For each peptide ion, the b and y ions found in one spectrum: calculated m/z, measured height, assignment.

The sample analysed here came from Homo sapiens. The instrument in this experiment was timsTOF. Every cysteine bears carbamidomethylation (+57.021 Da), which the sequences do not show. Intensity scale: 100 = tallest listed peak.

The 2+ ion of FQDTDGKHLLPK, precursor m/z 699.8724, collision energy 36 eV
244.166 88 y2+
276.134 77 b2+
357.250 50 y3+
391.161 72 b3+
607.393 95 y5+
792.352 56 b7+
792.509 73 y7+
907.536 100 y8+
1008.584 85 y9+
1042.495 97 b9+
1123.611 33 y10+
1155.579 60 b10+

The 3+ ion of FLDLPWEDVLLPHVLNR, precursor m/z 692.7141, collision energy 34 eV
261.160 57 b2+
376.187 84 b3+
402.246 30 y3+
424.759 56 y7++
489.271 47 b4+
588.348 47 y10++
638.373 42 y5+
652.870 47 y11++
735.426 57 y6+
745.909 66 y12++
794.436 100 y13++
848.510 49 y7+
908.491 57 y15++
961.594 17 y8+
965.033 31 y16++
1175.690 29 y10+
1304.732 37 y11+

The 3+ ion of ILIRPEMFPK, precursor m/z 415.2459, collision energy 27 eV
244.166 62 y2+
391.234 19 y3+
509.281 100 y8++
522.274 28 y4+
565.823 50 y9++
722.456 27 b6+
748.370 24 y6+

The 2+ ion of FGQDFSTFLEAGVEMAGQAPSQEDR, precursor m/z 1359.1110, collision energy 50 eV
419.188 59 y3+
547.247 44 y4+
634.279 27 y5+
731.332 100 y6+
802.369 32 y7+
930.399 58 b8+
930.428 66 y8+
987.449 66 y9+
1043.483 25 b9+
1399.653 30 b13+
1474.659 53 y14+
1528.695 58 b14+

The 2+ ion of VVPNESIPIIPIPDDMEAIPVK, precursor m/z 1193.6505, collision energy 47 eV
343.234 56 y3+
539.282 29 b5+
626.314 52 b6+
739.398 100 b7+
902.465 27 y8+
949.535 40 b9+
1062.619 28 b10+
1114.545 31 y10+
1324.682 30 y12+
1647.903 16 y15+

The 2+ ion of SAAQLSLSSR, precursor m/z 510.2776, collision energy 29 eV
230.114 15 b3+
262.151 4 y2+
349.183 32 y3+
358.172 10 b4+
462.267 25 y4+
471.256 5 b5+
549.299 100 y5+
558.288 6 b6+
662.383 25 y6+
671.372 4 b7+
790.442 27 y7+
845.436 6 b9+
861.479 9 y8+

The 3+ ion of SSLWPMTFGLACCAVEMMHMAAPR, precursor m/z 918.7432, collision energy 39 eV
272.172 54 y2+
288.155 51 b3+
474.235 38 b4+
622.291 44 y11++
702.306 26 y12++
902.893 26 y16++
950.444 33 b8+
976.427 56 y17++
1026.951 100 y18++
1073.469 42 y9+
1140.997 49 y20++
1234.037 47 y21++

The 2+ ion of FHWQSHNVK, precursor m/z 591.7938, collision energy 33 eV
246.181 9 y2+
285.135 100 b2+
360.224 14 y3+
471.214 47 b3+
497.283 34 y4+
584.315 74 y5+
599.273 13 b4+
686.305 7 b5+
712.374 41 y6+
823.363 21 b6+
898.453 95 y7+
937.406 19 b7+
1035.512 10 y8+
1036.475 21 b8+

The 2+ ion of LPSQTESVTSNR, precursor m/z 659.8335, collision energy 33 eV
376.194 64 y3+
426.235 33 b4+
477.242 52 y4+
576.310 83 y5+
663.342 83 y6+
792.385 41 y7+
842.425 59 b8+
893.432 64 y8+
1021.491 100 y9+
1030.505 77 b10+
1108.523 66 y10+

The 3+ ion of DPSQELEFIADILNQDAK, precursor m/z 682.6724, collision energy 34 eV
333.177 19 y3+
344.685 26 y6++
401.227 34 y7++
428.178 17 b4+
461.235 13 y4+
557.220 40 b5+
575.278 56 y5+
670.304 30 b6+
688.362 100 y6+
799.347 62 b7+
801.446 19 y7+
916.473 51 y8+
917.465 14 y16++
946.415 38 b8+
987.511 32 y9+
1059.499 19 b9+
1100.595 24 y10+
1130.536 23 b10+
1245.563 14 b11+